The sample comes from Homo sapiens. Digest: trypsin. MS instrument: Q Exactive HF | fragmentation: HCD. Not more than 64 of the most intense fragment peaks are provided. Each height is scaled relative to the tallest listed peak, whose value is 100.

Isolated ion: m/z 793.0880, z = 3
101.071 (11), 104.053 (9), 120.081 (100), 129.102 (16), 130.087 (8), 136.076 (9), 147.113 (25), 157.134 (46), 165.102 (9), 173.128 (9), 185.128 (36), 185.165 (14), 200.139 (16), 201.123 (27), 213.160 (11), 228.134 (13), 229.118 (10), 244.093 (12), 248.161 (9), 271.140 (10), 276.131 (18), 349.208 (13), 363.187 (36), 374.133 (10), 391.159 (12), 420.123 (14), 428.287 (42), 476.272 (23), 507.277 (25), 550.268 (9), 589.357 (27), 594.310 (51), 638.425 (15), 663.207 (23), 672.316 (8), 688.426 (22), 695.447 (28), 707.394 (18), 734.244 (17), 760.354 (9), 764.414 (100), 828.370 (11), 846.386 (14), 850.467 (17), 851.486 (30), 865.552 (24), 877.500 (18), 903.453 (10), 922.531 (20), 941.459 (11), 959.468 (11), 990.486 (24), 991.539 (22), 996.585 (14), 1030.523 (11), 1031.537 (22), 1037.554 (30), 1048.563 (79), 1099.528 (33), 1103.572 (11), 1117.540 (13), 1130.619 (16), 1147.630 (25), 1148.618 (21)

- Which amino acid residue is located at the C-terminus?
  Lysine, written K.

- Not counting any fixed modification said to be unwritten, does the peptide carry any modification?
  No, none.

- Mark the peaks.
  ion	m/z
y1 +K	147.113
y2 +T	248.161
y3 +T	349.208
y5 +GT	507.277
y6 +S	594.310
y7 +I	707.394
y8 +G	764.414
y9 +L	877.500
y10 +N	991.539
y11 +G	1048.563
y12 +V	1147.630
b2 +AL	185.128
b7	672.316
b9 +SS	846.386
b10 +L	959.468
b12 +AS	1117.540
y1-H2O	129.102
y1-NH3	130.087
y11-NH3	1031.537
b9-H2O	828.370
b10-H2O	941.459
b12-H2O	1099.528
a2	157.134
int. SL-CO	173.128
int. LV-CO	185.165
int. NL-CO	200.139
int. SL	201.123
int. LV	213.160
int. NL	228.134
int. DL	229.118
int. VGN	271.140

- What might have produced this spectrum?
  1. ALGSDLDSSLASLVGNLGISGTTTK (almost certain)

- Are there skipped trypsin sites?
  It has none.